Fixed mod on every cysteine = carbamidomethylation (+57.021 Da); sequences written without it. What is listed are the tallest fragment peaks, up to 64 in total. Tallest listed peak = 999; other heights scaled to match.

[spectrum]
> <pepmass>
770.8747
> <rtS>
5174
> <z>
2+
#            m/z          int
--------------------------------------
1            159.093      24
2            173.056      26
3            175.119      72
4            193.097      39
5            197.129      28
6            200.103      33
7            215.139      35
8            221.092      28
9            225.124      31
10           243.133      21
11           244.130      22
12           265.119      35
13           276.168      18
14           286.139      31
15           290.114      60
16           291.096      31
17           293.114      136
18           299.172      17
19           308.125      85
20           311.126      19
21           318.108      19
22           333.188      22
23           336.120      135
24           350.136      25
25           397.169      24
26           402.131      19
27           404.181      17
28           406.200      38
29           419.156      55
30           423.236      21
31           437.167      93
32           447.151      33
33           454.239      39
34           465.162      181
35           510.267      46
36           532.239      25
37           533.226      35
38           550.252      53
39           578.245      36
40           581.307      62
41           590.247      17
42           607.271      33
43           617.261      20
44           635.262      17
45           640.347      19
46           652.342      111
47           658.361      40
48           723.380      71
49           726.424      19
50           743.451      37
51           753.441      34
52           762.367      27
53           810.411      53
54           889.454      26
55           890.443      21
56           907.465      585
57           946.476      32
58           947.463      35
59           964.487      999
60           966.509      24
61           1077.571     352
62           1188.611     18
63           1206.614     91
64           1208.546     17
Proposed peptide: NGYELGPSAAASFTR - 99%
Mods: none; Precursor error: +2.0 ppm; Matched intensity: 70%; Backbone bonds with an ion: 12 of 14; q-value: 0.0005; Protein: Proteasome subunit beta (A0A8R2ALT7); Position in protein: 76-90; Precursor neutral mass: 1539.735 Da
Peaks accounted for:
175.119: y1
193.097: internal GY-CO
215.139: internal EL-CO
221.092: internal GY
225.124: internal EL-H2O
243.133: internal EL
265.119: internal YE-CO
276.168: y2
293.114: internal YE
318.108: b3-NH3
350.136: internal GYE
406.200: internal YEL
423.236: y3
447.151: b4-NH3
454.239: y9++
510.267: y4
581.307: y5
617.261: b6-NH3
652.342: y6
723.380: y7
762.367: p-NH3++
810.411: y8
889.454: y9-H2O
890.443: y9-NH3
907.465: y9
946.476: y10-H2O
947.463: y10-NH3
964.487: y10
1077.571: y11
1188.611: y12-H2O
1206.614: y12

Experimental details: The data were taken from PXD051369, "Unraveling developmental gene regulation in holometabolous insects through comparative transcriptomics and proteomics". The material is from Bombyx mori. Sample details: material: whole animal; time: egg, freshly laid (white); stage: egg. enzyme=trypsin. Run on Orbitrap Exploris 480, fragmented with HCD.